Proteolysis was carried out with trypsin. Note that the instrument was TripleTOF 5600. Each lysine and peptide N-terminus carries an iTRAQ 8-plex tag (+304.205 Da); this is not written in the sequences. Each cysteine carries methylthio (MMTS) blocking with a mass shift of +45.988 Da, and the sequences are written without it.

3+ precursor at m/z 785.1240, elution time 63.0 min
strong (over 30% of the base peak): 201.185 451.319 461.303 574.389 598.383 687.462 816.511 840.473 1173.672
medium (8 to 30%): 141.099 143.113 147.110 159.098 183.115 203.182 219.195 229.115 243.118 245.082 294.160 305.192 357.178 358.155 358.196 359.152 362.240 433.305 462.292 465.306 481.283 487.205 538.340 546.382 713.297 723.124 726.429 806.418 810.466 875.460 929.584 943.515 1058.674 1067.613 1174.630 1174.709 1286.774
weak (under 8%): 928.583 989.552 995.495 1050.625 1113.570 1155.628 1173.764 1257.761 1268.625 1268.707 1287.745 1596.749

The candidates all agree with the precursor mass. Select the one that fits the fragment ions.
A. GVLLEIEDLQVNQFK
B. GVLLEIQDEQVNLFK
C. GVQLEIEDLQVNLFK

GVLLEIEDLQVNQFK (A). Compare the matched b and y ions: 12 for A, 8 for B and 4 for C.

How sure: 99%
Identified fragments:
DLQ internal	357.178
b1	362.240
a2	433.305
y1	451.319
b2	461.303
EIED internal	487.205
a3	546.382
b3	574.389
y2	598.383
b4	687.462
b5	816.511
y4	840.473
b6	929.584
y6	1067.613
b8	1173.672
b9	1286.774